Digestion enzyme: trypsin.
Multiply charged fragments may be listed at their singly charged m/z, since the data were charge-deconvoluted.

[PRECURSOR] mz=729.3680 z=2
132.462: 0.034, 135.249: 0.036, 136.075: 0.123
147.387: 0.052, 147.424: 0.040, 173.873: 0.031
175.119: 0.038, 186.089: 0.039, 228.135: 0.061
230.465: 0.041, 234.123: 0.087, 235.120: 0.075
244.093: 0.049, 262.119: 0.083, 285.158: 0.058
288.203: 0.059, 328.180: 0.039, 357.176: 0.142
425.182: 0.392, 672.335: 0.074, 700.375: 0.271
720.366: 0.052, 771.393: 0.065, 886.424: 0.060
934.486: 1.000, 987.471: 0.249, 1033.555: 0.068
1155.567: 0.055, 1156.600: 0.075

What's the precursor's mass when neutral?
The neutral mass is 1456.721 Da, from (m/z − 1.00728) × 2.

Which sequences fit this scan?
NFYVPHPNVQSR, probability 0.99

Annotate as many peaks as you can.
  136.08 imm. Y
  175.12 y1+
  228.14 int. VQ
  234.12 a2+
  235.12 int. PH
  262.12 b2+
  425.18 b3+
  700.38 y6+
  720.37 precursor-H2O++
  934.49 y8+
  1033.56 y9+

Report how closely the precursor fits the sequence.
The computed m/z is 729.3678; the error is therefore +0.2 ppm.

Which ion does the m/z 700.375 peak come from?
The peak at m/z 700.375 belongs to y6+, i.e. the last 6 residues (PNVQSR), charge 1+.